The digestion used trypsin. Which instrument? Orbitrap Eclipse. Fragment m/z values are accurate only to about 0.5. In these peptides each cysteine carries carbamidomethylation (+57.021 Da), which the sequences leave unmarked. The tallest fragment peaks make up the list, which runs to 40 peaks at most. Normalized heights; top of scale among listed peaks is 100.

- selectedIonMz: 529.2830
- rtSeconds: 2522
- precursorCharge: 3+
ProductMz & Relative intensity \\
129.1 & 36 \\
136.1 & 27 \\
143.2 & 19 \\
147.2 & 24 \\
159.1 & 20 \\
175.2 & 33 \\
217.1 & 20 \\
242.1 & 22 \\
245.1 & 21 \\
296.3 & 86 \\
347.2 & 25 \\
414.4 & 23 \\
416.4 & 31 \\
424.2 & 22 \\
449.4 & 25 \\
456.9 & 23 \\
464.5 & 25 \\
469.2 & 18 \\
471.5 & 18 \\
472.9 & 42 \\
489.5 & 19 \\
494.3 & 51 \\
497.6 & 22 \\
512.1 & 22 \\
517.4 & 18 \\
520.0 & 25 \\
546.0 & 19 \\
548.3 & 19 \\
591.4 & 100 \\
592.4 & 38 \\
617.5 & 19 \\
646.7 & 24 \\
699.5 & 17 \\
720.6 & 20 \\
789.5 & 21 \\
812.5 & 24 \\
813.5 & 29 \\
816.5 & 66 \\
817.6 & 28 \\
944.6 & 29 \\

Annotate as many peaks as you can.
175.2: y1 +R
347.2: y3 +AT
494.3: y4 +F
591.4: y5 +P
296.3: y5(2+)
469.2: y9(2+)
520.0: y10(2+) +T
449.4: b4
548.3: b5 +V
720.6: b7 +TA
789.5: b8-H2O
489.5: b10-H2O(2+)
592.4: y5 isotope

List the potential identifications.
1) TPIHVTASTSPFATR, 99%